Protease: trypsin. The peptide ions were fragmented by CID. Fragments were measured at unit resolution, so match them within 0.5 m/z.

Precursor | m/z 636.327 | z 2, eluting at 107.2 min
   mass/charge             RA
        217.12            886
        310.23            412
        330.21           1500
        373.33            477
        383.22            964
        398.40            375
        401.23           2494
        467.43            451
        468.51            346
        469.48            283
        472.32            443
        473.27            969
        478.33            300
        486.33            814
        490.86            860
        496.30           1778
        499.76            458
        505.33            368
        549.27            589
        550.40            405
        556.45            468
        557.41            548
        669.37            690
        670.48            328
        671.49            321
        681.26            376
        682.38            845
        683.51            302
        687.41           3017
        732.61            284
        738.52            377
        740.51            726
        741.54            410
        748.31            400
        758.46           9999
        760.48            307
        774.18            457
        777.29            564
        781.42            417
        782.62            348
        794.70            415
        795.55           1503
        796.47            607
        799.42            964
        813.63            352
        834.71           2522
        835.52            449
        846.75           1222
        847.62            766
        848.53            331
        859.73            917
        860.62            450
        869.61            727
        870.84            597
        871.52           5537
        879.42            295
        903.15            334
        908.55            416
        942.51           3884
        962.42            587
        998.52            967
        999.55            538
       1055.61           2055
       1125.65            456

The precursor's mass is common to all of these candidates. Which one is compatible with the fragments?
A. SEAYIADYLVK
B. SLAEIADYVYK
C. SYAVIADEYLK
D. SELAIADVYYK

Option D, SELAIADVYYK.

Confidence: very strong, 99%
Matched peaks:
758.46	y6
871.52	y7
942.51	y8
687.41	y5
401.23	b4
1055.61	y9
496.30	b5-H2O
330.21	b3
473.27	y3
799.42	b8
383.22	b4-H2O
217.12	b2
682.38	b7-H2O
486.33	a5
669.37	y5-H2O
962.42	b9
557.41	a6
373.33	a4
1125.65	b10
781.42	b8-H2O
310.23	y2
670.48	y5-H2O isotope
683.51	b7-H2O isotope